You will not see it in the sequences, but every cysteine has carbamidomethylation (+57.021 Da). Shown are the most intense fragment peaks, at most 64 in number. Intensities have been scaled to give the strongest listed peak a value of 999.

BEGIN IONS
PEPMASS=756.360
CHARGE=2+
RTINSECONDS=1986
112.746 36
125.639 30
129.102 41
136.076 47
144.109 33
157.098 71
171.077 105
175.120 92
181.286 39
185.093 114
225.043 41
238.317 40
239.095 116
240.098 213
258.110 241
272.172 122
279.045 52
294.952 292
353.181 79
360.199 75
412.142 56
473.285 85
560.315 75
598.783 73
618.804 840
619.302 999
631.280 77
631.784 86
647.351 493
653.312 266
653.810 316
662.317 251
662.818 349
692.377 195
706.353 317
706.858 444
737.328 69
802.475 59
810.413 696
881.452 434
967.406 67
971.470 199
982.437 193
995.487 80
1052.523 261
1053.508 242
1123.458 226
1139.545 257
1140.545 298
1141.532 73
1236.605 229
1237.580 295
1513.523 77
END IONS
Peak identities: 175.120 y1+, 360.199 y3+, 473.285 y4+, 560.315 y5+, 647.351 y6+, 810.413 y7+, 881.452 y8+, 995.487 y9+, 1052.523 y10+, 1139.545 y11+, 1236.605 y12+, 618.804 y12++, 662.317 y13++, 631.280 b7+, 653.312 y13-H2O++, 653.810 y13-NH3++, 171.077 b2-H2O+, 258.110 b3-H2O+, 157.098 internal-SP-CO, 185.093 internal-SP, 136.076 immonium Y, 619.302 y12++ isotope, 662.818 y13++ isotope, 1140.545 y11+ isotope
Interpretation: TSSPSGNAYSSLANR
Confidence in the match: secure
Modified residues: none
Molecular formula: C61H98N20O25
Matched intensity: 64%
Bonds covered: 12 of 14
Organism: Homo sapiens

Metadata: The sample is from Homo sapiens. Dissociation method: HCD.